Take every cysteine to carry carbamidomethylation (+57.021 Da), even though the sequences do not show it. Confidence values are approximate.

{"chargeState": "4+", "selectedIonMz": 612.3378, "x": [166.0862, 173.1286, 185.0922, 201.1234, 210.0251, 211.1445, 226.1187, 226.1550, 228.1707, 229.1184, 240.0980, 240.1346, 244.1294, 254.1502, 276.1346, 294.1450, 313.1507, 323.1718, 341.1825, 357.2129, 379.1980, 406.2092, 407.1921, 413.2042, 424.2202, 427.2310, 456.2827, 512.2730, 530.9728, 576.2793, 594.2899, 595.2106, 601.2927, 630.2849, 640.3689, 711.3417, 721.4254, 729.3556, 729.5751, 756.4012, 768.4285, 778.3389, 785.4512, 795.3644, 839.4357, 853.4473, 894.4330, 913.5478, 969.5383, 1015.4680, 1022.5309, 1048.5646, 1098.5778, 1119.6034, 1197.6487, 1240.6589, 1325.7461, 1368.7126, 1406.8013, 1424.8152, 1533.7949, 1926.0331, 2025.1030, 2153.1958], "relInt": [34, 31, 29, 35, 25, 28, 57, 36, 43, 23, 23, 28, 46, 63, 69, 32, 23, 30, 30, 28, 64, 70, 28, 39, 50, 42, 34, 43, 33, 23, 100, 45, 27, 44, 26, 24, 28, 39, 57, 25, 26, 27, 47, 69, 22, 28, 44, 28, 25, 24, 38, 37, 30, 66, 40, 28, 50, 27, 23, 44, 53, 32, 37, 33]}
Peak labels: 166.09 -> y1; 294.15 -> y2; 795.36 -> y7; 894.43 -> y8; 1022.53 -> y9; 1533.79 -> y14; 228.17 -> b2; 456.28 -> b4; 785.45 -> b7; 913.55 -> b8; 1325.75 -> b12; 1424.82 -> b13; 2025.10 -> b19; 2153.20 -> b20; 276.13 -> y2-H2O; 778.34 -> y7-NH3; 211.14 -> b2-NH3; 768.43 -> b7-NH3; 1406.80 -> b13-H2O; 226.12 -> int. VGS-H2O; 244.13 -> int. VGS; 357.21 -> int. IDK; 413.20 -> int. PSVE; 427.23 -> int. SNKP; 512.27 -> int. PSVEV; 640.37 -> int. PSVEVK
Proposed sequence: KVIDKSNKPSVEVKVGSDNKQF, 99%
Mods: none; Formula: C107H180N30O35; Calculated mass: 2445.3227 Da; Precursor error: -0.3 ppm; Explained intensity: 43%; Backbone bonds with an ion: 11 of 21; Organism: Caenorhabditis elegans; Residues whose order the peaks leave open: K1-V2, I3-D4, K5-N7, P9-E12, G16-N19

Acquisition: The sample is from Caenorhabditis elegans. Recorded for this sample: strain: syp-4::ha(ie29); gfp::cosa-1(meIs8); genotype: HA-tagged SYP-4, GFP-tagged COSA-1; material: meiotic nuclei from germline; time: young adult (48 hours after L1); medium: peptone-enriched nematode growth medium with E. coli OP50; treatment: bait: anti-HA antibody (SYP-4::HA); extract: anti-HA immunoprecipitation, in-gel digestion. The digest was prepared with chymotrypsin.